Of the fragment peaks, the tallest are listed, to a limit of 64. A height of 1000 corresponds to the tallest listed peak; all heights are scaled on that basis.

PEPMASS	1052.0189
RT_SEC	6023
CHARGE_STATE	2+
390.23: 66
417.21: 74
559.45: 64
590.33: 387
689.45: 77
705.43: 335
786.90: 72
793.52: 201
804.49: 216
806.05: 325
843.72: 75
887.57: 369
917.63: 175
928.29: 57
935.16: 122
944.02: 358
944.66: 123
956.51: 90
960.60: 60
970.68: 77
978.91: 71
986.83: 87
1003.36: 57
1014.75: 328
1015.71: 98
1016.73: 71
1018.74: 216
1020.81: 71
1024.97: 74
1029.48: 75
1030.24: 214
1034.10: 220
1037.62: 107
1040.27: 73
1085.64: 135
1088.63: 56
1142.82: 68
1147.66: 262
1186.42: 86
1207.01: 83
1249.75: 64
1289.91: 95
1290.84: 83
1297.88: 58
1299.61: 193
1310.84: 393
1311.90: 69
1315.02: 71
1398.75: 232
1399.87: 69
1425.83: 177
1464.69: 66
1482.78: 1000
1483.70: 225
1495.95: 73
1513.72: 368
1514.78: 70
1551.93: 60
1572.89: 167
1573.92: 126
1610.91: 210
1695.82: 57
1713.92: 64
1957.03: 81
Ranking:
  TDLYKGDYETLVDSIQDK: probable, 90%
Monoisotopic mass: 2102.0055 Da
Protein: Metallo-beta-lactamase superfamily protein (NWMN_1449, A0A0H3KGQ4)
Residues: 159-176
Neutral mass: 2102.023 Da
Order not shown by the fragments: T1-D2, S14-I15, Q16-D17
Fragment matches: 1482.78: y13; 1310.84: y11; 590.33: y5; 887.57: y15²⁺; 1513.72: b13; 944.02: y16²⁺; 705.43: y6; 806.05: y14²⁺; 1147.66: y10; 1398.75: b12; 1483.70: y13 M+1; 804.49: y7; 1018.74: y9; 1610.91: y14; 793.52: b7; 1299.61: b11; 1425.83: y12; 917.63: y8; 1572.89: a14; 1085.64: b9; 935.16: y16-H2O²⁺; 956.51: b8; 1186.42: b10; 1957.03: b17; 1495.95: b13-H2O; 1514.78: b13 M+1; 1399.87: b12 M+1; 1311.90: y11 M+1; 1464.69: y13-H2O; 390.23: y3; 1713.92: b15; 1695.82: b15-H2O

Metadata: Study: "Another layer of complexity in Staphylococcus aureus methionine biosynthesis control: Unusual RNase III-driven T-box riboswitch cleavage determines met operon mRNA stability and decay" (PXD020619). Origin (species): Staphylococcus aureus subsp. aureus str. Newman. Experimental condition: strain: Newman; material: cells; medium: chemically defined medium without methionine; treatment: methionine addition after methionine deprivation; dose: 10 mM methionine; time: 240 min after methionine addition; method: Orbitrap Elite, label-free. The protein sample was treated with trypsin for digestion. Fragmentation used: CID. The fragment scans are low resolution (about ±0.5 m/z).